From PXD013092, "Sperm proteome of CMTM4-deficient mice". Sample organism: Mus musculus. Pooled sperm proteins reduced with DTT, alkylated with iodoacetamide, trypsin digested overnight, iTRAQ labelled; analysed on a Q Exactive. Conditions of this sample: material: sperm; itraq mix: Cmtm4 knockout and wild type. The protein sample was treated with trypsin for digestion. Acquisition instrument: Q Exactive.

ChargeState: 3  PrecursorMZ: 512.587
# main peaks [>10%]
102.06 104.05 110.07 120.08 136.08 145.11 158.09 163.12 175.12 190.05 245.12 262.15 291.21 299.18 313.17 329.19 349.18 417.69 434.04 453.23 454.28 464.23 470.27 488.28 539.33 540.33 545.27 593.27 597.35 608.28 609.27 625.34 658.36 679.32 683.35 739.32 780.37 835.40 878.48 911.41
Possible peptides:
1. [+144.1021]-LETHMTPEMFR (confidence 0.99)
Chemical formula: C64[13C]3H106N17[15N]O19S2; Explained intensity: 41%; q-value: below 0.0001; Species: Mus musculus; Precursor neutral mass: 1534.739 Da; Residues the ladder does not order: L1-T3, P7-E8, M9-F10
Labelled peaks: 175.12 [y1], 453.23 [y3], 679.32 [y5], 780.37 [y6], 911.41 [y7], 488.28 [b3], 625.34 [b4], 313.17 [b4^2], 158.09 [y1-NH3], 470.27 [b3-H2O], 597.35 [a4], 102.06 [imm(E)], 104.05 [imm(M)], 110.07 [imm(H)], 120.08 [imm(F)], 145.11 [cleaved tag]